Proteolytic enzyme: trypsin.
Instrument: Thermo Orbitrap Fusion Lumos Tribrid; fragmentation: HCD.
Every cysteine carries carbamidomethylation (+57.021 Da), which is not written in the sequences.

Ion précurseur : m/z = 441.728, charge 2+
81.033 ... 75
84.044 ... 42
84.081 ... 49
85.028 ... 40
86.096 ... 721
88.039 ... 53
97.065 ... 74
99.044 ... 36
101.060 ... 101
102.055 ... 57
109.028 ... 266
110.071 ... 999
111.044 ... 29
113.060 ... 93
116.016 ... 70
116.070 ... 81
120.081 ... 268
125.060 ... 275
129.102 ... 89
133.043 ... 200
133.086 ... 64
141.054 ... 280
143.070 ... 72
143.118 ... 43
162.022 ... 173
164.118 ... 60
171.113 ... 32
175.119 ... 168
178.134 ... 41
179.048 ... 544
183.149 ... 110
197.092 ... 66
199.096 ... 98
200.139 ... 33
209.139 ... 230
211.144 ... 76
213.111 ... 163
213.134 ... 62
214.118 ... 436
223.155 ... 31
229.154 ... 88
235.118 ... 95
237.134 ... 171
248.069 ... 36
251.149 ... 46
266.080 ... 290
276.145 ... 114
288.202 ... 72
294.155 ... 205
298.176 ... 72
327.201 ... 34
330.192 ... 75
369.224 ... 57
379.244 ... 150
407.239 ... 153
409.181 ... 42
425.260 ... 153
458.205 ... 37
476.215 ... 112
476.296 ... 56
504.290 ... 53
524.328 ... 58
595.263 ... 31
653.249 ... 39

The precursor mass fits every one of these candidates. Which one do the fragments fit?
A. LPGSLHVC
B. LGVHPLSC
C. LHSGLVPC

B
Count of matched b and y ions: 2 for A, 6 for B and 2 for C.

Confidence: 0.98
Fragment matches:
ion	m/z
y1	179.05
y2	266.08
y4	476.22
b2	171.11
b4	407.24
b5	504.29
y2-H2O	248.07
y4-H2O	458.21
y5-H2O	595.26
a2	143.12
a4	379.24
a5	476.30
int GVH	294.16
int PLS	298.18
immonium L/I	86.10
immonium H	110.07
immonium C(cam)	133.04